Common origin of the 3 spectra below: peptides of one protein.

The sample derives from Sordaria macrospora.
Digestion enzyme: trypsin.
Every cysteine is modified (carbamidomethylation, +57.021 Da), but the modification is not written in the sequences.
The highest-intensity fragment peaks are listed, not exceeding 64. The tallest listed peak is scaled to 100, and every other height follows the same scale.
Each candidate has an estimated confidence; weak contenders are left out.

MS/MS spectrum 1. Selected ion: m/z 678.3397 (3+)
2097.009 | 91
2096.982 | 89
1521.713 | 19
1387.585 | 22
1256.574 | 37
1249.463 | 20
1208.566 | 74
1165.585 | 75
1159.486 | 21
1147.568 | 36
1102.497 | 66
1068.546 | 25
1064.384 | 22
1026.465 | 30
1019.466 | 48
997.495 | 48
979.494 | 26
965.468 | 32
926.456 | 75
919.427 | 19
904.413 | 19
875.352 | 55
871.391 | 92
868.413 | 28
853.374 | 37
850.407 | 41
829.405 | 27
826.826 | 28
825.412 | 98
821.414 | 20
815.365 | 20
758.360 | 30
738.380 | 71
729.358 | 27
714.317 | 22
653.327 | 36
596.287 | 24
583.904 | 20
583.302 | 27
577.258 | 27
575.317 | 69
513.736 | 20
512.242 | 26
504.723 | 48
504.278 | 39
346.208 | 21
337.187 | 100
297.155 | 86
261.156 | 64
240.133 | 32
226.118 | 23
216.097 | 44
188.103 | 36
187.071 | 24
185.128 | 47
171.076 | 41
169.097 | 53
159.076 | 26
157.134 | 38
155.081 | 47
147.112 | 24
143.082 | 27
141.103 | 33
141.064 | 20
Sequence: NTPAQPTSAPAATSYASAAGAK, probability 0.99
Fragment matches:
2097.009 | 91 = n/a
2096.982 | 89 = n/a
1521.713 | 19 = n/a
1387.585 | 22 = n/a
1256.574 | 37 = n/a
1249.463 | 20 = n/a
1208.566 | 74 = n/a
1165.585 | 75 = y(13)
1159.486 | 21 = n/a
1147.568 | 36 = y(13)-H2O
1102.497 | 66 = n/a
1068.546 | 25 = y(12)
1064.384 | 22 = n/a
1026.465 | 30 = n/a
1019.466 | 48 = b(11)-NH3
997.495 | 48 = y(11)
979.494 | 26 = y(11)-H2O
965.468 | 32 = b(10)
926.456 | 75 = y(10)
919.427 | 19 = n/a
904.413 | 19 = n/a
875.352 | 55 = n/a
871.391 | 92 = n/a
868.413 | 28 = b(9)
853.374 | 37 = n/a
850.407 | 41 = b(9)-H2O
829.405 | 27 = n/a
826.826 | 28 = n/a
825.412 | 98 = y(9)
821.414 | 20 = n/a
815.365 | 20 = n/a
758.360 | 30 = n/a
738.380 | 71 = y(8)
729.358 | 27 = n/a
714.317 | 22 = n/a
653.327 | 36 = y(15)-H2O 2+
596.287 | 24 = n/a
583.904 | 20 = n/a
583.302 | 27 = y(13) 2+
577.258 | 27 = n/a
575.317 | 69 = y(7)
513.736 | 20 = n/a
512.242 | 26 = b(5)
504.723 | 48 = n/a
504.278 | 39 = y(6)
346.208 | 21 = y(4)
337.187 | 100 = n/a
297.155 | 86 = int PAQ
261.156 | 64 = n/a
240.133 | 32 = int APA
226.118 | 23 = n/a
216.097 | 44 = b(2)
188.103 | 36 = a(2)
187.071 | 24 = n/a
185.128 | 47 = n/a
171.076 | 41 = n/a
169.097 | 53 = n/a
159.076 | 26 = n/a
157.134 | 38 = n/a
155.081 | 47 = n/a
147.112 | 24 = y(1)
143.082 | 27 = n/a
141.103 | 33 = n/a
141.064 | 20 = n/a

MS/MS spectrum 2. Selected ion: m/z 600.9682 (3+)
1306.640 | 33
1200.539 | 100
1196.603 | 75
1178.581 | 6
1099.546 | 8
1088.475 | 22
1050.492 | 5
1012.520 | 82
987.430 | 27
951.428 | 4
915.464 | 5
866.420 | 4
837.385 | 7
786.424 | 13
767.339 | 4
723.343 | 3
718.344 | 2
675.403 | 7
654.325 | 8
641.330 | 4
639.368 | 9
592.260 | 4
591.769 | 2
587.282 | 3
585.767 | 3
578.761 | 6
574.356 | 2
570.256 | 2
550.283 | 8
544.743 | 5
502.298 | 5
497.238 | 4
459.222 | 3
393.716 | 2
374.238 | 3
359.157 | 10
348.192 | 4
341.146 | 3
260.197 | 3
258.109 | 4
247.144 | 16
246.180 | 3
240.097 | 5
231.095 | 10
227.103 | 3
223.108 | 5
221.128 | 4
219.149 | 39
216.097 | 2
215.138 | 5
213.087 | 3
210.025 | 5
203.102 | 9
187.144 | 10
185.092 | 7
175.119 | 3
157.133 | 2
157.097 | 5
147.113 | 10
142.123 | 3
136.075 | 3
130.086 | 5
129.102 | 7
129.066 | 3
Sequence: VFTEQPSPEFHQQVK, probability 0.99
Fragment matches:
1306.640 | 33 = y(11)-H2O
1200.539 | 100 = n/a
1196.603 | 75 = y(10)
1178.581 | 6 = n/a
1099.546 | 8 = y(9)
1088.475 | 22 = n/a
1050.492 | 5 = n/a
1012.520 | 82 = y(8)
987.430 | 27 = n/a
951.428 | 4 = n/a
915.464 | 5 = y(7)
866.420 | 4 = n/a
837.385 | 7 = n/a
786.424 | 13 = y(6)
767.339 | 4 = n/a
723.343 | 3 = n/a
718.344 | 2 = y(12)-H2O 2+
675.403 | 7 = n/a
654.325 | 8 = y(11)-NH3 2+
641.330 | 4 = n/a
639.368 | 9 = n/a
592.260 | 4 = n/a
591.769 | 2 = n/a
587.282 | 3 = b(5)-H2O
585.767 | 3 = n/a
578.761 | 6 = n/a
574.356 | 2 = n/a
570.256 | 2 = n/a
550.283 | 8 = y(9) 2+
544.743 | 5 = n/a
502.298 | 5 = y(4)
497.238 | 4 = n/a
459.222 | 3 = b(4)-H2O
393.716 | 2 = y(6) 2+
374.238 | 3 = y(3)
359.157 | 10 = int TEQ
348.192 | 4 = b(3)
341.146 | 3 = int TEQ-H2O
260.197 | 3 = n/a
258.109 | 4 = int EQ
247.144 | 16 = b(2)
246.180 | 3 = y(2)
240.097 | 5 = int EQ-H2O
231.095 | 10 = int TE
227.103 | 3 = int PE
223.108 | 5 = n/a
221.128 | 4 = n/a
219.149 | 39 = a(2)
216.097 | 2 = n/a
215.138 | 5 = n/a
213.087 | 3 = int TE-H2O
210.025 | 5 = n/a
203.102 | 9 = int TE-CO
187.144 | 10 = n/a
185.092 | 7 = int PS
175.119 | 3 = n/a
157.133 | 2 = n/a
157.097 | 5 = int PS-CO
147.113 | 10 = y(1)
142.123 | 3 = n/a
136.075 | 3 = n/a
130.086 | 5 = y(1)-NH3
129.102 | 7 = y(1)-H2O
129.066 | 3 = n/a

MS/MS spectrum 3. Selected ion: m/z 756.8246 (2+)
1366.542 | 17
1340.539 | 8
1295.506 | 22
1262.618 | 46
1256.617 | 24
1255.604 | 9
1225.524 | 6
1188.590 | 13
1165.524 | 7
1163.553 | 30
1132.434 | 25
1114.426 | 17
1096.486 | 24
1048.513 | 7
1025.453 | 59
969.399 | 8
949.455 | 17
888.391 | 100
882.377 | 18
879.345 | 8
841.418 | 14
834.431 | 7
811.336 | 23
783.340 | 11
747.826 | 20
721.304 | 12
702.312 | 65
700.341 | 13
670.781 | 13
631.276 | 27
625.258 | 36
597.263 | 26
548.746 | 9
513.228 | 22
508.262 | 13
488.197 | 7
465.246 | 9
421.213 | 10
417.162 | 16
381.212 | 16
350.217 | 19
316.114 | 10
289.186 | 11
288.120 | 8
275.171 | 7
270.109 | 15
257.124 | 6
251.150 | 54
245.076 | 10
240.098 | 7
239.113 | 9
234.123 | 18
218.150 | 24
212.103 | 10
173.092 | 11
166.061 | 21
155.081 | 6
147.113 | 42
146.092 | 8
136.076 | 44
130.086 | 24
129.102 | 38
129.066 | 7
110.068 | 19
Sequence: ATDEAHWASM[+31.9898]YAK, probability 0.90
Fragment matches:
1366.542 | 17 = b(12)
1340.539 | 8 = y(11)
1295.506 | 22 = b(11)
1262.618 | 46 = n/a
1256.617 | 24 = n/a
1255.604 | 9 = n/a
1225.524 | 6 = y(10)
1188.590 | 13 = n/a
1165.524 | 7 = n/a
1163.553 | 30 = n/a
1132.434 | 25 = b(10)
1114.426 | 17 = b(10)-H2O
1096.486 | 24 = y(9)
1048.513 | 7 = n/a
1025.453 | 59 = y(8)
969.399 | 8 = b(9)
949.455 | 17 = n/a
888.391 | 100 = y(7)
882.377 | 18 = b(8)
879.345 | 8 = n/a
841.418 | 14 = n/a
834.431 | 7 = n/a
811.336 | 23 = b(7)
783.340 | 11 = a(7)
747.826 | 20 = p-H2O 2+
721.304 | 12 = y(12) 2+
702.312 | 65 = y(6)
700.341 | 13 = n/a
670.781 | 13 = y(11) 2+
631.276 | 27 = y(5)
625.258 | 36 = b(6)
597.263 | 26 = a(6)
548.746 | 9 = y(9) 2+
513.228 | 22 = y(8) 2+
508.262 | 13 = n/a
488.197 | 7 = b(5)
465.246 | 9 = n/a
421.213 | 10 = n/a
417.162 | 16 = b(4)
381.212 | 16 = y(3)
350.217 | 19 = n/a
316.114 | 10 = int DEA
289.186 | 11 = n/a
288.120 | 8 = b(3)
275.171 | 7 = n/a
270.109 | 15 = b(3)-H2O
257.124 | 6 = n/a
251.150 | 54 = n/a
245.076 | 10 = int DE
240.098 | 7 = n/a
239.113 | 9 = n/a
234.123 | 18 = n/a
218.150 | 24 = y(2)
212.103 | 10 = n/a
173.092 | 11 = b(2)
166.061 | 21 = n/a
155.081 | 6 = b(2)-H2O
147.113 | 42 = y(1)
146.092 | 8 = n/a
136.076 | 44 = Y immonium
130.086 | 24 = y(1)-NH3
129.102 | 38 = y(1)-H2O
129.066 | 7 = n/a
110.068 | 19 = n/a

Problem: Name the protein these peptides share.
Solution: MIF4G domain-containing protein (SMACR_02142, A0A8S8ZRA9).

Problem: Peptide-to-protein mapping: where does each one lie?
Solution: NTPAQPTSAPAATSYASAAGAK (9-30), VFTEQPSPEFHQQVK (824-838), ATDEAHWASMYAK (1054-1066).

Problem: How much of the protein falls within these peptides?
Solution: They cover 50 of 1426 residues (4%).